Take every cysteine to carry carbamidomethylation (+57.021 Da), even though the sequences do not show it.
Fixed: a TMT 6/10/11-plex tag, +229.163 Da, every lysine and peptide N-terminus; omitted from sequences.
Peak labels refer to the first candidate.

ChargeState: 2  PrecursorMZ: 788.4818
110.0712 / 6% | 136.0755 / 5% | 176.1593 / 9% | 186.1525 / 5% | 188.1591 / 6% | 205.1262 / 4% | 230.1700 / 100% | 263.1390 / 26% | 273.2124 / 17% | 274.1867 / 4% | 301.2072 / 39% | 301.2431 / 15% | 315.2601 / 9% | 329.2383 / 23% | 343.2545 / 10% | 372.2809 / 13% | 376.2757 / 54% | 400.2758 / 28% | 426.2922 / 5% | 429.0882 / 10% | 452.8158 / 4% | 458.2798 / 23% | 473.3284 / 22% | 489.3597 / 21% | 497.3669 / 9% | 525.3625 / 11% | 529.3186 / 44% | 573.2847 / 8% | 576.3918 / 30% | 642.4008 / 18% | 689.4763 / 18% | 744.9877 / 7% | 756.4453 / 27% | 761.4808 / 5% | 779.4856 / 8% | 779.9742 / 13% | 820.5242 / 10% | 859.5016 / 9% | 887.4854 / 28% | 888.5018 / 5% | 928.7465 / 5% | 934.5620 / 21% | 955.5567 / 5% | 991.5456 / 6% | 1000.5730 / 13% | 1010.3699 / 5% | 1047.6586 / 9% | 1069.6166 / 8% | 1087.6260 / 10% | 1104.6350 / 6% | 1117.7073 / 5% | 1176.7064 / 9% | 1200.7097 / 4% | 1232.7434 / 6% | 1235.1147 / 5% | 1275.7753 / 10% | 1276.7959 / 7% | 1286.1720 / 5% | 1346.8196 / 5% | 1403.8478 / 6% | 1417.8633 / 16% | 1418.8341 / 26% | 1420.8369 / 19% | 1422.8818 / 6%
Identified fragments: 376.2757 [y1 +K], 489.3597 [y2 +L], 576.3918 [y3 +S], 689.4763 [y4 +I], 820.5242 [y5 +M], 934.5620 [y6 +N], 301.2072 [b1 +A], 400.2758 [b2 +V], 529.3186 [b3 +E], 642.4008 [b4 +L], 756.4453 [b5 +N], 887.4854 [b6 +M], 1000.5730 [b7 +I], 273.2124 [a1], 372.2809 [a2], 779.9742 [prec-NH3++], 230.1700 [intact tag]
Sequence: AVELNMISLK (prob. 0.99)
Mods: only the fixed ones
Theoretical neutral mass: 1574.9471 Da
Error: +1.2 ppm
Explained intensity: 53%
Order taken from the database: none

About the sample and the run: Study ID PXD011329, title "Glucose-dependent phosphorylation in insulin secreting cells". Organism(s): Rattus norvegicus. The protein sample was treated with trypsin for digestion. Mass spectrometer: LTQ Orbitrap Elite.